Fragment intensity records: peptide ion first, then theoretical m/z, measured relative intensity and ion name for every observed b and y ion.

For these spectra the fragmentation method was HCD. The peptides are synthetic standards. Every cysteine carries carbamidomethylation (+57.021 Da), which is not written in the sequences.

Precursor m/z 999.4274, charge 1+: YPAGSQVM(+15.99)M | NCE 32
- 261.123 [41] b2
- 297.094 [75] y2
- 332.160 [35] b3
- 389.182 [26] b4
- 396.162 [40] y3
- 476.214 [34] b5
- 604.273 [100] b6
- 703.341 [91] b7
- 836.364 [47] y8
- 850.376 [12] b8

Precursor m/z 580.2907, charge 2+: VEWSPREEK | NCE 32
- 147.113 [6] y1
- 229.118 [36] b2
- 276.155 [7] y2
- 329.680 [2] y5++
- 373.196 [2] y6++
- 415.198 [4] b3
- 466.235 [44] y7++
- 502.230 [3] b4
- 530.757 [20] y8++
- 561.299 [2] y4
- 599.282 [2] b5
- 658.352 [42] y5
- 745.384 [56] y6
- 755.383 [2] b6
- 884.426 [7] b7
- 931.463 [100] y7
- 1013.469 [6] b8
- 1060.506 [18] y8

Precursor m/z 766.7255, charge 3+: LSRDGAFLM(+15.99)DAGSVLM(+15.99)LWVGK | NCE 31
- 147.113 [19] y1
- 201.123 [12] b2
- 204.134 [82] y2
- 303.203 [50] y3
- 357.224 [8] b3
- 374.193 [12] b7++
- 430.735 [14] b8++
- 431.746 [9] y7++
- 472.251 [19] b4
- 481.281 [2] y8++
- 489.282 [50] y4
- 504.253 [16] b9++
- 529.273 [3] b5
- 561.766 [57] b10++
- 597.285 [10] b11++
- 600.310 [30] b6
- 602.366 [26] y5
- 625.795 [7] b12++
- 669.311 [6] b13++
- 718.846 [2] b14++
- 719.857 [8] y13++
- 747.378 [100] b7
- 749.401 [47] y6
- 775.388 [6] b15++
- 776.399 [7] y14++
- 860.462 [88] b8
- 862.486 [81] y7
- 961.554 [25] y8
- 1007.498 [15] b9
- 1048.586 [19] y9
- 1105.607 [58] y10
- 1122.525 [15] b10
- 1176.645 [16] y11
- 1193.562 [7] b11
- 1250.583 [7] b12
- 1291.672 [16] y12
- 1337.615 [6] b13
- 1436.684 [3] b14
- 1438.707 [3] y13

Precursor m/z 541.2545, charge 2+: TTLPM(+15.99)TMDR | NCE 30
- 175.119 [4] y1
- 203.103 [20] b2
- 383.665 [100] y6++
- 421.186 [1] y3
- 440.207 [23] y7++
- 522.234 [9] y4
- 669.269 [9] y5
- 766.322 [93] y6
- 879.406 [18] y7
- 980.454 [1] y8

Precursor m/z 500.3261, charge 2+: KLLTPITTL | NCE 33
- 132.102 [59] y1
- 233.150 [100] y2
- 242.186 [6] b2
- 277.189 [6] b5++
- 334.197 [13] y3
- 355.270 [16] b3
- 384.255 [4] b7++
- 456.318 [66] b4
- 544.334 [18] y5
- 553.371 [33] b5
- 645.382 [4] y6
- 666.455 [55] b6
- 767.503 [35] b7
- 868.550 [21] b8

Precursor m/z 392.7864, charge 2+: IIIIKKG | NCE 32
- 204.134 [73] y2
- 227.175 [66] b2
- 279.702 [8] y5++
- 332.229 [92] y3
- 336.244 [12] y6++
- 340.259 [9] b3
- 355.270 [8] b6++
- 445.313 [40] y4
- 558.397 [100] y5
- 671.481 [27] y6

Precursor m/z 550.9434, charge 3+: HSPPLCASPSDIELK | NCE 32
- 147.113 [9] y1
- 210.106 [22] b4++
- 225.098 [13] b2
- 260.197 [13] y2
- 266.648 [10] b5++
- 322.151 [3] b3
- 346.663 [20] b6++
- 382.181 [6] b7++
- 389.239 [9] y3
- 401.221 [36] y7++
- 419.204 [12] b4
- 425.697 [2] b8++
- 444.737 [6] y8++
- 502.324 [12] y4
- 532.288 [65] b5
- 617.350 [10] y5
- 692.318 [18] b6
- 704.383 [23] y6
- 763.356 [14] b7
- 801.435 [100] y7
- 850.388 [7] b8
- 888.467 [30] y8
- 959.504 [26] y9
- 1119.535 [5] y10
- 1149.499 [3] b11

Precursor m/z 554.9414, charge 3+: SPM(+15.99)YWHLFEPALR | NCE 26
- 175.119 [9] y1
- 185.092 [26] b2
- 228.650 [26] y4++
- 332.127 [4] b3
- 409.668 [52] b6++
- 423.248 [9] y7++
- 456.293 [100] y4
- 466.210 [43] b7++
- 491.777 [26] y8++
- 495.191 [4] b4
- 539.744 [17] b8++
- 584.817 [26] y9++
- 585.336 [52] y5
- 604.266 [30] b9++
- 666.348 [43] y10++
- 732.404 [61] y6
- 739.866 [83] y11++
- 788.392 [13] y12++
- 818.329 [13] b6
- 845.488 [17] y7

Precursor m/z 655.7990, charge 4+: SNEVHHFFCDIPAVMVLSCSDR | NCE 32
- 175.119 [20] y1
- 312.624 [4] y5++
- 369.166 [5] y6++
- 377.178 [10] y3
- 499.728 [4] b8++
- 537.209 [30] y4
- 579.743 [3] b9++
- 624.241 [100] y5
- 637.256 [74] b10++
- 693.798 [72] b11++
- 737.325 [88] y6
- 742.325 [25] b12++
- 777.843 [78] b13++
- 827.378 [46] b14++
- 836.393 [40] y7
- 851.379 [6] b7
- 892.898 [16] b15++
- 967.434 [14] y8
- 998.448 [6] b8
- 1066.502 [6] y9
- 1234.592 [3] y11
- 1273.505 [14] b10
- 1386.590 [37] b11

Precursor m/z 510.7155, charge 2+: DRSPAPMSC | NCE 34
- 179.048 [90] y1
- 264.132 [2] b5++
- 266.081 [95] y2
- 272.135 [7] b2
- 312.659 [10] b6++
- 359.167 [8] b3
- 397.121 [4] y3
- 421.695 [2] b8++
- 456.220 [2] b4
- 494.174 [19] y4
- 527.257 [100] b5
- 624.310 [3] b6
- 755.350 [42] b7
- 842.383 [15] b8